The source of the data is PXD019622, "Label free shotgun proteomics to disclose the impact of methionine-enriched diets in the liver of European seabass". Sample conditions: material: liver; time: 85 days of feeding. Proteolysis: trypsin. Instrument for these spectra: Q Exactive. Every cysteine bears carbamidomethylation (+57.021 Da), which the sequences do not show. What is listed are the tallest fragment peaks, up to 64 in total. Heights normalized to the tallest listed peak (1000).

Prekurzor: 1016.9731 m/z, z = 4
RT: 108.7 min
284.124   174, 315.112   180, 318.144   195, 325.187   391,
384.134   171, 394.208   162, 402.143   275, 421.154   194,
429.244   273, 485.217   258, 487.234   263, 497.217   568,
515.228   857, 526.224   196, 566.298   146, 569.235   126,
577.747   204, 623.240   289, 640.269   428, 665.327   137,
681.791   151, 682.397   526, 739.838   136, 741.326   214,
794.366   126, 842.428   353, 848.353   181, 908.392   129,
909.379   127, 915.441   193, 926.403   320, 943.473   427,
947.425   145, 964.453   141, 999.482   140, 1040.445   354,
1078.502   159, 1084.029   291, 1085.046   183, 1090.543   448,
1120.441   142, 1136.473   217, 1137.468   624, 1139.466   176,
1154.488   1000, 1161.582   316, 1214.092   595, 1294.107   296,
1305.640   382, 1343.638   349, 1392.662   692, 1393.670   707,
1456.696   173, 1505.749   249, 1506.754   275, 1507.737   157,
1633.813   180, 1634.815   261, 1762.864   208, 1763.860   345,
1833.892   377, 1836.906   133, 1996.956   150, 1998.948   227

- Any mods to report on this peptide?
  None.

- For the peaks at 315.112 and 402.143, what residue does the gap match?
  The two peaks differ by 87.031; this matches serine (S), residue mass 87.032.

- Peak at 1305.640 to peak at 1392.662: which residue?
  The residue matching the gap of 87.022 is serine (S), residue mass 87.032.

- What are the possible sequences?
  #1 CPGSLPEGQNNPQVCPYGLYAEQLSGSAFTCPRPANK - 0.95

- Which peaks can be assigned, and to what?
  1154.488 -> b11 | 515.228 -> b5 | 1393.670 -> y13 M+1 | 1392.662 -> y13 | 1137.468 -> b11-17 | 1214.092 -> y22^2 | 497.217 -> b5-18 | 682.397 -> y6 | 1090.543 -> y9 | 640.269 -> internal PEGQNN | 943.473 -> y8 | 325.187 -> internal PQV | 1305.640 -> y12 | 1833.892 -> y17 | 1040.445 -> b10 | 842.428 -> y7 | 1343.638 -> y24^2 | 1763.860 -> y16 M+1 | 926.403 -> b9 | 1161.582 -> y10 | 1294.107 -> y23^2 | 1084.029 -> y20^2 | 402.143 -> b4 | 1506.754 -> y14 M+1 | 429.244 -> y4 | 487.234 -> a5 | 1634.815 -> y15 M+1 | 485.217 -> internal PQVC | 1505.749 -> y14 | 1136.473 -> b11-18 | 741.326 -> b7 | 1762.864 -> y16 | 526.224 -> internal PEGQN | 318.144 -> internal PYG | 421.154 -> internal CPY | 1633.813 -> y15 | 315.112 -> b3 | 284.124 -> internal PEG | 384.134 -> b4-18 | 1996.956 -> y18 | 665.327 -> internal PYGLYA | 908.392 -> b9-18 | 909.379 -> b9-17

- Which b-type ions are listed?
  b3, b4, b5, b7, b9, b10 and b11.

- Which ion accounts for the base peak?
  At m/z 1154.488 the ion is b11, which denotes the first 11 residues (CPGSLPEGQNN), charge 1+.

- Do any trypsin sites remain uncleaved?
  None present.

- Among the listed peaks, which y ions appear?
  y4, y6, y7, y8, y9, y10, y12, y13, y14, y15, y16, y17, y18, y20, y22, y23 and y24.